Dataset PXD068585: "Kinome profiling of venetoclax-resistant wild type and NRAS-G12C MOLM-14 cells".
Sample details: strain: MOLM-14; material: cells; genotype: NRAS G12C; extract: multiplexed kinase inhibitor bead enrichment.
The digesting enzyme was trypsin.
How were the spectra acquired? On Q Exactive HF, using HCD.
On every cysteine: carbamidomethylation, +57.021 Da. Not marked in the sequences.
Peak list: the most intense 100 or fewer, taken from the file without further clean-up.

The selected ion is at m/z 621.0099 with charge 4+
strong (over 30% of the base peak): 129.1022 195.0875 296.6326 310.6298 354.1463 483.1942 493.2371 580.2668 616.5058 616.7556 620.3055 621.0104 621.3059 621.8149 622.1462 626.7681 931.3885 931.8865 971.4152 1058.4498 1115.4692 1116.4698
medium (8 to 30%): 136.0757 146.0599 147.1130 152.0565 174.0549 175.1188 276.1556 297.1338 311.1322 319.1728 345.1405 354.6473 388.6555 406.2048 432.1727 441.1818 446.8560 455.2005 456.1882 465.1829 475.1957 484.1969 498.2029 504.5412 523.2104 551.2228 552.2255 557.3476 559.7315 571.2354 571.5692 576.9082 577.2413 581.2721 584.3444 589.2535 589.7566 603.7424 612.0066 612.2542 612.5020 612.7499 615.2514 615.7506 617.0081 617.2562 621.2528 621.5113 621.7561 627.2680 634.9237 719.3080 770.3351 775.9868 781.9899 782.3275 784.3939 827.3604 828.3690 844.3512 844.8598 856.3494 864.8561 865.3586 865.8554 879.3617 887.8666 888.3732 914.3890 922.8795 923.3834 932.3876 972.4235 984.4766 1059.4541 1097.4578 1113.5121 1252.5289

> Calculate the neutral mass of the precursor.
2480.010 Da, found by subtracting 1.00728 from the m/z and multiplying the difference by 4.

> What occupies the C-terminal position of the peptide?
R, arginine.

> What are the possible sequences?
HGSGSGHSSSYGQHGSGSGW[+3.9949]SSSSGR [0.90]

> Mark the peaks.
136.08: immonium Y
175.12: y1
195.09: b2
310.63: b7++
311.13: b7++ isotope
319.17: y3
345.14: b8-H2O++
354.15: b8++
354.65: b8++ isotope
388.66: b9-H2O++
406.20: y4
432.17: b10-H2O++
441.18: b10++
455.20: a6
456.19: b14+++
465.18: b6-H2O
475.20: b15+++
483.19: b6
484.20: b6 isotope
493.24: y5
523.21: b17+++
551.22: b12++
571.24: b19+++
571.57: b19+++ isotope
580.27: y6
581.27: y6 isotope
615.25: b13++
615.75: b13++ isotope
616.51: p-H2O++++
616.76: p-NH3++++
617.01: p-NH3++++ isotope
617.26: p-NH3++++ 2nd isotope
621.01: p++++
626.77: y13++
627.27: y13++ isotope
719.31: y15++
770.34: y7
781.99: y25+++
782.33: y25+++ isotope
827.36: y8
828.37: y8 isotope
844.35: y17++
844.86: y17++ isotope
856.35: b19++
879.36: y18-NH3++
887.87: y18++
888.37: y18++ isotope
914.39: y9
922.88: y19-NH3++
923.38: y19-NH3++ isotope
931.39: y19++
931.89: y19++ isotope
932.39: y19++ 2nd isotope
971.42: y10
972.42: y10 isotope
1058.45: y11
1059.45: y11 isotope
1097.46: y12-H2O
1115.47: y12
1116.47: y12 isotope
1252.53: y13